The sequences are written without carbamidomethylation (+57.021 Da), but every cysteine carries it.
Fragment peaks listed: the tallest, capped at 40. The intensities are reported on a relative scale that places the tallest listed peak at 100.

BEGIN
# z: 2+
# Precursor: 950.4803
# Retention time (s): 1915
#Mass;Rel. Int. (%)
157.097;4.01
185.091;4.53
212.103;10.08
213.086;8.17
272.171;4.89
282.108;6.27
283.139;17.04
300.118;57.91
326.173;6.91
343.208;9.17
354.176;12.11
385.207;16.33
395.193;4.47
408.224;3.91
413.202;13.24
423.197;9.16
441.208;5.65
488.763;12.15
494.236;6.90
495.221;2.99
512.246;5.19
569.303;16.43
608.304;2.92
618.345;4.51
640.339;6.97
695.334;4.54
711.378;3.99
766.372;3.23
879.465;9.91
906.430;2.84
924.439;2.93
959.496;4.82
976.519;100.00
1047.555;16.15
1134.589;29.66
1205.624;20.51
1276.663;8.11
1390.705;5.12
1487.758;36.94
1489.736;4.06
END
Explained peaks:
ion	m/z
y2	272.17
y3	343.21
y5	569.30
y6	640.34
y7	711.38
y9	879.47
y10	976.52
y10^2	488.76
y11	1047.56
y12	1134.59
y13	1205.62
y14	1276.66
y15	1390.71
y16	1487.76
b2	185.09
b3	300.12
b4	413.20
b7	695.33
b8	766.37
b10	924.44
y10-17	959.50
b3-18	282.11
b4-18	395.19
b10-18	906.43
a2	157.10
a4	385.21
internal PN	212.10
internal PD	213.09
internal PNA	283.14
internal PNAA	354.18
internal PPAAA	408.22
internal PNAAS	441.21
internal PNAASA	512.25
internal PDLPNA	608.30
Candidate peptides:
1. SPDLPNAASAPPAAAPEAPR [0.99]
Modifications: none; Calculated monoisotopic mass: 1898.9486 Da; Precursor mass error: -1.4 ppm

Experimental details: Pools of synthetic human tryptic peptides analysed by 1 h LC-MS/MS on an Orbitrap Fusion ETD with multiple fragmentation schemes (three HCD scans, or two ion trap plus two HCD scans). Experimental condition: run type: standard. MS2 fragmentation method: HCD. The peptides are synthetic standards.